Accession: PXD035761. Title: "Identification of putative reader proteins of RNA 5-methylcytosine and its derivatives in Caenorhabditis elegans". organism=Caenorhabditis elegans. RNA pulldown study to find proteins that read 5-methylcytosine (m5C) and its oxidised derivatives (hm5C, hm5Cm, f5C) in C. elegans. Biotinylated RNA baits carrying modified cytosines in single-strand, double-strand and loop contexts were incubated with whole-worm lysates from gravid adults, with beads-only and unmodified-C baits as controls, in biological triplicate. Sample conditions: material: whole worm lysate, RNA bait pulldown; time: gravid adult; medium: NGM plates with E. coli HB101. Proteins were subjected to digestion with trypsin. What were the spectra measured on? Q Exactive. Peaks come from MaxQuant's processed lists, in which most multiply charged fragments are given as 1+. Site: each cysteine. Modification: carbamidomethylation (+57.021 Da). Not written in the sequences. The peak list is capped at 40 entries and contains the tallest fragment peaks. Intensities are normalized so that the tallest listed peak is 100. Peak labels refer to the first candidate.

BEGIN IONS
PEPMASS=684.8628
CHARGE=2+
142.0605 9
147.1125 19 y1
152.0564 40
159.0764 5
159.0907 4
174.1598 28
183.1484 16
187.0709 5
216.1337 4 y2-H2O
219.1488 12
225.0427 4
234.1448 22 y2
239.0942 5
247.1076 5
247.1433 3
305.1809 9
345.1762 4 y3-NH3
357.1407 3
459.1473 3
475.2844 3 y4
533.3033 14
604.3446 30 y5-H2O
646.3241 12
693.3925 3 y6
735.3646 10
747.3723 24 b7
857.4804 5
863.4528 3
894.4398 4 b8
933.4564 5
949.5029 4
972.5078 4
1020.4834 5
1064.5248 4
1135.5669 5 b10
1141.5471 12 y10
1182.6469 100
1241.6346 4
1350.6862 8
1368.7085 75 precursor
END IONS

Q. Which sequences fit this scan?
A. KVDDFAAFIQSK, probability 0.99

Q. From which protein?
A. DNA polymerase V (CELE_K04C2.2, Q21210), residues 322 to 333.